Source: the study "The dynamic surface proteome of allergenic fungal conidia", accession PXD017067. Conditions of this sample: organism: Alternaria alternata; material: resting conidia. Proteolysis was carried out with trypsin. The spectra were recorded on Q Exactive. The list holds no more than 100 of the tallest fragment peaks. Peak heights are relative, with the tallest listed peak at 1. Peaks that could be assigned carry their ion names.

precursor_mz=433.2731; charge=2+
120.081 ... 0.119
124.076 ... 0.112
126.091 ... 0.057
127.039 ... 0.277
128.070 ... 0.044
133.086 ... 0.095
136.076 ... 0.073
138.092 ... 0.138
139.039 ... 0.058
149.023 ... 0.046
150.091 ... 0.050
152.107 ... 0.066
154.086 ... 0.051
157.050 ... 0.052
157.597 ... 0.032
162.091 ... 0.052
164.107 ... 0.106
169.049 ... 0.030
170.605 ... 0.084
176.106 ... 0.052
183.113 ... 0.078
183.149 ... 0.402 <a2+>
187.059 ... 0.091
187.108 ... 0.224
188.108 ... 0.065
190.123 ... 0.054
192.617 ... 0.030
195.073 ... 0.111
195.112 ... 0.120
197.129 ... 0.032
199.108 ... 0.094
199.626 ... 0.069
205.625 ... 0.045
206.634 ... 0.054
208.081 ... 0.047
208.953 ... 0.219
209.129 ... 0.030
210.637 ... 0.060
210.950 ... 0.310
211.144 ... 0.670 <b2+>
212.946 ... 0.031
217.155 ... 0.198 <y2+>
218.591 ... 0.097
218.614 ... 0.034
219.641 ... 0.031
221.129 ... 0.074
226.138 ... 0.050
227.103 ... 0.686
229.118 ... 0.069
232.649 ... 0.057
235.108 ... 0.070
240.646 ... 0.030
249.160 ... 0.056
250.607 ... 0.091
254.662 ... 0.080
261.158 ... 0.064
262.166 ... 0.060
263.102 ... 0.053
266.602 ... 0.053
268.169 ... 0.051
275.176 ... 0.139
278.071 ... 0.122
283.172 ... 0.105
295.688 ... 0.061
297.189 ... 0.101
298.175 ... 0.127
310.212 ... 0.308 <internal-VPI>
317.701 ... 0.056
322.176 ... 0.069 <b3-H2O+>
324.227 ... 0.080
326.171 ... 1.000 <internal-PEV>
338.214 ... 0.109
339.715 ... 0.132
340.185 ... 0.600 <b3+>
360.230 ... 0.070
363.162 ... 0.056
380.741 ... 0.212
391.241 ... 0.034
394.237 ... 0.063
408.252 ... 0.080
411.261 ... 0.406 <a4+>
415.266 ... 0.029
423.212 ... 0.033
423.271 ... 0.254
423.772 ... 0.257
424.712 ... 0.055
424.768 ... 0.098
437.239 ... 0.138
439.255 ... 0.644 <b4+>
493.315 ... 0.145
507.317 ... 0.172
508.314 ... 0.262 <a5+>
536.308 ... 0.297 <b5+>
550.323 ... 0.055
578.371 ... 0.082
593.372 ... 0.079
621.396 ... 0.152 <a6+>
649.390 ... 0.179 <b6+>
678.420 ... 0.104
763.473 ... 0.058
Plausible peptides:
#1 LPEVPIVV: 0.65
#2 IPEVPLVV: 0.25
I/L variants: identical fragment masses.
Neutral mass: 864.532 Da